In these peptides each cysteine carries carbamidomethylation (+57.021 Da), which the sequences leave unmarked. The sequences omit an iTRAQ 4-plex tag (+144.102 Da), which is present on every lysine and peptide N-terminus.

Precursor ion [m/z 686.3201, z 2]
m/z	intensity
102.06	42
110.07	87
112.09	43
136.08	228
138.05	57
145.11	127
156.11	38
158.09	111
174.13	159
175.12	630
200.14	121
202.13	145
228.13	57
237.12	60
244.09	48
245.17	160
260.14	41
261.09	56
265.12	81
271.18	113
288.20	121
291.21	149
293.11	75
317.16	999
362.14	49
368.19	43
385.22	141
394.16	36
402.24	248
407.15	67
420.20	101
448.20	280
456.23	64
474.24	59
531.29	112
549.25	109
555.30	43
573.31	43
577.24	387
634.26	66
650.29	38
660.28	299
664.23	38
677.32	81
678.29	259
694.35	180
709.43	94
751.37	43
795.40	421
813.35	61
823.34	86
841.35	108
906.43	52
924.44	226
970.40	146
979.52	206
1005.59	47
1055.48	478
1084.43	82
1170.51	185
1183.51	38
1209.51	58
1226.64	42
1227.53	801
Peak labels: 175.12 (y1), 288.20 (y2), 402.24 (y3), 531.29 (y4), 694.35 (y5), 795.40 (y6), 924.44 (y7), 1055.48 (y8), 1170.51 (y9), 202.13 (b1), 317.16 (b2), 448.20 (b3), 577.24 (b4), 678.29 (b5), 841.35 (b6), 970.40 (b7), 1084.43 (b8), 158.09 (y1-17), 271.18 (y2-17), 385.22 (y3-17), 906.43 (y7-18), 660.28 (b5-18), 823.34 (b6-18), 174.13 (a1), 420.20 (a3), 549.25 (a4), 650.29 (a5), 813.35 (a6), 677.32 (parent-18(2+)), 200.14 (internal-NI-28), 228.13 (internal-NI), 237.12 (internal-TY-28), 244.09 (internal-EN), 261.09 (internal-ME), 265.12 (internal-TY), 293.11 (internal-YE), 362.14 (internal-MET), 394.16 (internal-ETY), 407.15 (internal-YEN), 102.06 (imm. E), 112.09 (imm. R-17), 136.08 (imm. Y), 145.11 (intact tag)
Candidates, best first:
- GDMETYENIR, probability 0.99
Formula: C54[13C]3H90N15[15N]O21S | Calculated monoisotopic mass: 1370.6258 Da | Precursor error: -0.1 ppm | Intensity explained: 77% | Order not shown by the fragments: none

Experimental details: The specimen is from Mus musculus. Sample conditions: material: sperm; itraq mix: Cmtm4 knockout and wild type. Enzymatic digestion was performed using trypsin. Acquisition instrument: Q Exactive.